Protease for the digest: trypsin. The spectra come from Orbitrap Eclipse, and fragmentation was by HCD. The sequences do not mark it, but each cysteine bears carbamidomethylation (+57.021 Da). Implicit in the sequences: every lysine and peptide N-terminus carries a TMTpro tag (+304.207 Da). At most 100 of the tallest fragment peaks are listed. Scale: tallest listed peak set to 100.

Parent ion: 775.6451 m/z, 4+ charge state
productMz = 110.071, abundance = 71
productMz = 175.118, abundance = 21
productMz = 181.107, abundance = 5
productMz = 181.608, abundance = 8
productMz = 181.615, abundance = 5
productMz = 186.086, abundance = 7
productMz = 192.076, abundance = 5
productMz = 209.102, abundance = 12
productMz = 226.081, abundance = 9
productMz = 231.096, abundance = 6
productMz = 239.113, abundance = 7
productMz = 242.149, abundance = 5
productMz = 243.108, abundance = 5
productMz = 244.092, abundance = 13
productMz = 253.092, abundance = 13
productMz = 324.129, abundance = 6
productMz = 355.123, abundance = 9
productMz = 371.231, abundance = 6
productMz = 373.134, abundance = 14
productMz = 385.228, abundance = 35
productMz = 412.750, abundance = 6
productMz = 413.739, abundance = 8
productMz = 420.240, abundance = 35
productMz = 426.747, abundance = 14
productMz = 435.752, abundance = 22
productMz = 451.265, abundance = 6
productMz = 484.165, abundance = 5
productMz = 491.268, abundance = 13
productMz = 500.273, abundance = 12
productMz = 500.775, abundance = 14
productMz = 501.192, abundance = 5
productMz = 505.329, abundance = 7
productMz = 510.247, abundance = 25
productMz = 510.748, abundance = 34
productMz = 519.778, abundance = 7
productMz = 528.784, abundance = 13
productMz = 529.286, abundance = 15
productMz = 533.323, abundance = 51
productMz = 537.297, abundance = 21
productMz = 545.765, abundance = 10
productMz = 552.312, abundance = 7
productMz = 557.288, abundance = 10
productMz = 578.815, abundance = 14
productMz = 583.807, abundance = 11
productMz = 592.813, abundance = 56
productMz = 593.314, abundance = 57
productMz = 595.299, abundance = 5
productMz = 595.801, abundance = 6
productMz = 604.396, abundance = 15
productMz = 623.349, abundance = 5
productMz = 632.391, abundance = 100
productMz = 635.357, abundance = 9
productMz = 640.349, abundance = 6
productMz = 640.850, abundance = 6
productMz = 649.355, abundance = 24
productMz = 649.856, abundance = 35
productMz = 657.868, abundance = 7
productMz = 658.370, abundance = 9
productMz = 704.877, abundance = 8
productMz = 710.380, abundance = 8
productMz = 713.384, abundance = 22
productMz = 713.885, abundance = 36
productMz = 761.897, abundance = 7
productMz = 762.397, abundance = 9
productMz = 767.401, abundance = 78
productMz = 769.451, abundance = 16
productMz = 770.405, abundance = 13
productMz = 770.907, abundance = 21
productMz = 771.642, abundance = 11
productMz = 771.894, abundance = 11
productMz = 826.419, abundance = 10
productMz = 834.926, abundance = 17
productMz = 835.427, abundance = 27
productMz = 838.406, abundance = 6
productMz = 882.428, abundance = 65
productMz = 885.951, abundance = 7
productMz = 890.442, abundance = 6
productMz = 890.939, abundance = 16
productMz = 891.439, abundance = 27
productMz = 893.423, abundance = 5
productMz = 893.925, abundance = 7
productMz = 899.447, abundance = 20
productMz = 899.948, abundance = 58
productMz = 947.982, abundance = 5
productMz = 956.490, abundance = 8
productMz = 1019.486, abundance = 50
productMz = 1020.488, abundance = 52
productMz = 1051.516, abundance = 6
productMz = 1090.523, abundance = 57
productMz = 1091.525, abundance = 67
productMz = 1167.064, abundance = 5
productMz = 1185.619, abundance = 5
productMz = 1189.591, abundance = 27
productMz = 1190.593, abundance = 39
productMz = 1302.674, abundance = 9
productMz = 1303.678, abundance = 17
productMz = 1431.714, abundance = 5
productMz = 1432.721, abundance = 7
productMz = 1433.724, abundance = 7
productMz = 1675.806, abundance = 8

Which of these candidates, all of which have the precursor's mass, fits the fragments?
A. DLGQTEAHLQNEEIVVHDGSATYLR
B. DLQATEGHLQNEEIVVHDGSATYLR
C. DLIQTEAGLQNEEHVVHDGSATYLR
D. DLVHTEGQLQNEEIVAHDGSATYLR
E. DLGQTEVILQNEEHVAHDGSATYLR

Best fit: D
Matched b and y ions: 12 for A, 12 for B, 12 for C, 29 for D and 16 for E.

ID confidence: 0.99
Marked peaks:
y1+ 175.118
y3+ 451.265
y4+ 552.312
y5+ 623.349
y6+ 710.380
y7+ 767.401
y8+ 882.428
y9+ 1019.486
y9++ 510.247
y10+ 1090.523
y10++ 545.765
y11+ 1189.591
y11++ 595.299
y12+ 1302.674
y13+ 1431.714
b1+ 420.240
b2+ 533.323
b3+ 632.391
b4+ 769.451
b4++ 385.228
b5++ 435.752
b6++ 500.273
b7++ 528.784
b8++ 592.813
b9++ 649.355
b10++ 713.384
b11++ 770.405
b12++ 834.926
b13++ 899.447
y16-NH3++ 893.423
b5-H2O++ 426.747
b6-H2O++ 491.268
b7-H2O++ 519.778
b8-H2O++ 583.807
b9-H2O++ 640.349
b10-NH3++ 704.877
b11-NH3++ 761.897
b13-H2O++ 890.442
b13-NH3++ 890.939
a2+ 505.329
a3+ 604.396
int. AH-CO 181.107
int. GQ 186.086
int. AH 209.102
int. NE-H2O 226.081
int. TE 231.096
int. HT 239.113
int. QL 242.149
int. QN 243.108
int. NE 244.092
int. HD 253.092
int. AHD 324.129
int. NEE-H2O 355.123
int. NEE 373.134
int. QNEE 501.192
imm H 110.071
b6++ iso1 500.775
b7++ iso1 529.286
b8++ iso1 593.314
y11++ iso1 595.801
b9-H2O++ iso1 640.850
b9++ iso1 649.856
b10++ iso1 713.885
b11-NH3++ iso1 762.397
b11++ iso1 770.907
b12++ iso1 835.427
b13-NH3++ iso1 891.439
y16-NH3++ iso1 893.925
y9+ iso1 1020.488
y10+ iso1 1091.525
y11+ iso1 1190.593
y13+ iso1 1432.721
y13+ iso2 1433.724